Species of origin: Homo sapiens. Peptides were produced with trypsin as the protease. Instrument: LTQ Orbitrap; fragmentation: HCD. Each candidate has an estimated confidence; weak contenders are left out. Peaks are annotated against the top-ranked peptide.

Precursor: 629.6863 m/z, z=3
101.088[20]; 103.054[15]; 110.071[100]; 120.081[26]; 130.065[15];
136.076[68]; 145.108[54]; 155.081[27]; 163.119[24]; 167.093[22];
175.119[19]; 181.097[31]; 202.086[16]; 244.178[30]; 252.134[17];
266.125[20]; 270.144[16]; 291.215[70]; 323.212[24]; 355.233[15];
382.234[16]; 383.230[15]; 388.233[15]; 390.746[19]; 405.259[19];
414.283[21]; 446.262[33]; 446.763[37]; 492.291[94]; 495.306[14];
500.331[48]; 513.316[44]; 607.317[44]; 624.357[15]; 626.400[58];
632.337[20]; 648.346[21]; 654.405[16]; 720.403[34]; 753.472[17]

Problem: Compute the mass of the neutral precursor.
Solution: Neutral mass: 1886.037 Da; formula: (m/z − 1.00728) × 3.

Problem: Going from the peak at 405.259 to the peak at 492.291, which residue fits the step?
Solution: The gap amounts to 87.032; the matching residue is serine (S) at residue mass 87.032.

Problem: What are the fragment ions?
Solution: 291.22 -> y1; 405.26 -> y2; 492.29 -> y3; 607.32 -> y4; 720.40 -> y5; 244.18 -> b1; 513.32 -> b4; 626.40 -> b5; 382.23 -> b6^2+; 446.26 -> b7^2+; 388.23 -> y2-NH3; 495.31 -> b4-H2O; 414.28 -> a3; 252.13 -> internal PTA-H2O; 266.13 -> internal HQ; 270.14 -> internal PTA; 383.23 -> internal PTAI; 648.35 -> internal PTAIHQ; 110.07 -> immonium H; 136.08 -> immonium Y; 145.11 -> tag ion; 446.76 -> b7^2+ iso1

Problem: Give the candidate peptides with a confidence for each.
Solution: (itraq4)-VPTAIHQLYLDSNK(itraq4)
Chance of being right: 99%

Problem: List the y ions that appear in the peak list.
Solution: y1, y2, y3, y4 and y5.

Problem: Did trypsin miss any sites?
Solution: None were missed.

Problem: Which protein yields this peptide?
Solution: Prolargin (PRELP, P51888), residues 240 to 253.